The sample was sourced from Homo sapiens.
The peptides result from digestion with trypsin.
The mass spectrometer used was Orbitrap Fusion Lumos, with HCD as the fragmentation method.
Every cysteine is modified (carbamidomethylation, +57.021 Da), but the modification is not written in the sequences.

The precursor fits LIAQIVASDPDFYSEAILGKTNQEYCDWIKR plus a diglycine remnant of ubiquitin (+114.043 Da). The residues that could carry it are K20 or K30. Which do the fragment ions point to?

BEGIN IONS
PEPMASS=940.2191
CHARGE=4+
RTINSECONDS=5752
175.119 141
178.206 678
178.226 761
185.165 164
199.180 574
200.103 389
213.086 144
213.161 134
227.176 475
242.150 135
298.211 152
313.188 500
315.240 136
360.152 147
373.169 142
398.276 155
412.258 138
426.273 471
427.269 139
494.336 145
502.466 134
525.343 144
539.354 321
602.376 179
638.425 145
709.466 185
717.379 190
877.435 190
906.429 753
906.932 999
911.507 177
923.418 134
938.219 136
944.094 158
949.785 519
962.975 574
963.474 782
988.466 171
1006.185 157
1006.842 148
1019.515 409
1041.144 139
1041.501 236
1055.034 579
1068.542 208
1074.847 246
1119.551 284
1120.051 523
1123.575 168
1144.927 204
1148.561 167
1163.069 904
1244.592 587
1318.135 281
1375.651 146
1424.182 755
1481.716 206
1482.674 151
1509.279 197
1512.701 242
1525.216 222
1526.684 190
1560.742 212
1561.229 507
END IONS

Supporting ion data: y4 at 602.376, y6 at 877.435 and b20^2+ at 1123.575. Fit: K20, not K30. The residue carrying it is K20: LIAQIVASDPDFYSEAILGK[GG]TNQEYCDWIKR.

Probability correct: 99%
Peaks accounted for: 906.932 [y13^2+ isotope], 1163.069 [y18^2+], 963.474 [y14^2+ isotope], 1424.182 [y22^2+], 906.429 [y13^2+], 1244.592 [y19^2+], 1055.034 [y16^2+], 962.975 [y14^2+], 199.180 [a2], 1120.051 [y17^2+ isotope], 949.785 [y22^3+], 313.188 [int IAQ], 227.176 [b2], 426.273 [b4], 1019.515 [y15^2+], 200.103 [int AQ], 539.354 [b5], 1119.551 [y17^2+], 1318.135 [y20^2+], 1512.701 [y11], 1525.216 [y24^2+], 1560.742 [y25^2+], 1481.716 [y23^2+], 877.435 [y6], 709.466 [b7], 602.376 [y4], 911.507 [b9], 1123.575 [b20^2+], 185.165 [int IV-28], 398.276 [a4], 298.211 [b3], 1375.651 [y21^2+], 638.425 [b6], 213.086 [int DP], 373.169 [int VASD], 175.119 [y1], 412.258 [int AQIV], 242.150 [int QI], 213.161 [int IV]